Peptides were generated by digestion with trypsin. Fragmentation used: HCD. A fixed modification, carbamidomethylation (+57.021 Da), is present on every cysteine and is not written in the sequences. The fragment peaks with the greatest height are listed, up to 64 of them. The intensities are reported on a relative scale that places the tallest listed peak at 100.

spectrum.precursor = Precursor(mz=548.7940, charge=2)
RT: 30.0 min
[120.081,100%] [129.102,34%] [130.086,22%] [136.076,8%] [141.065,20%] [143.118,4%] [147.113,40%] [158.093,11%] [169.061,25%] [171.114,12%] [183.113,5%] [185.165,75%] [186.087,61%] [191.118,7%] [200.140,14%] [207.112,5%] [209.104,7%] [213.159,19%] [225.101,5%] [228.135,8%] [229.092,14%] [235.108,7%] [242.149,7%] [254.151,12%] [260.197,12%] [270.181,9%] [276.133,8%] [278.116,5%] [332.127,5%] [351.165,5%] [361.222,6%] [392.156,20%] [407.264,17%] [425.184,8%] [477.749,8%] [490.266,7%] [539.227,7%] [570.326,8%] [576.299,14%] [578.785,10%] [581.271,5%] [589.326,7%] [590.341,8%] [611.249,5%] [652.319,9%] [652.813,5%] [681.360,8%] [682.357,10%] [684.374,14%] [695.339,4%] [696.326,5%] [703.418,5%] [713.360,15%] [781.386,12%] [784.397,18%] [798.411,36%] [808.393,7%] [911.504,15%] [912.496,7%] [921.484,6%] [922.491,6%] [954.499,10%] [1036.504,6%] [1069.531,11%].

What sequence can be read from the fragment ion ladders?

For precursor m/z 548.7940 and charge 2+: neutral mass 1095.573 Da.

Beginning at water plus a proton (19.018), read the y ions from the C-terminus:
y1 147.113: +128.095 = K
y2 260.197: +113.084 = L/I
y3 407.264: +147.067 = F
y4 570.326: +163.062 = Y
y5 684.374: +114.048 = N
y6 798.411: +114.037 = N
y7 911.504: +113.093 = L/I
Subtract the last y ion from the whole peptide (MH+): 185.08 = a gap (could be A + N, or G + Q, in either order)

Sequence with mass gaps: [185.08 Da]LNNYFLK. L stands for leucine or isoleucine, which have the same mass.

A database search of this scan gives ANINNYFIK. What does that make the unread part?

The gap of 185.08 is AN, calculated 185.080.
Its calculated mass is 1095.571 Da, and the precursor gives 1095.573.

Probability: 99%
What each peak is:
- immonium F, 120.081
- y1-H2O, 129.102
- y1-NH3, 130.086
- immonium Y, 136.076
- y1, 147.113
- a2, 158.093
- b2-NH3, 169.061
- b2, 186.087
- internal NI-CO, 200.140
- internal NI, 228.135
- internal NN, 229.092
- y2, 260.197
- internal NY, 278.116
- internal NNY, 392.156
- y3, 407.264
- internal NYF, 425.184
- internal NNYF, 539.227
- y4, 570.326
- y5, 684.374
- y6-NH3, 781.386
- y6, 798.411
- y7, 911.504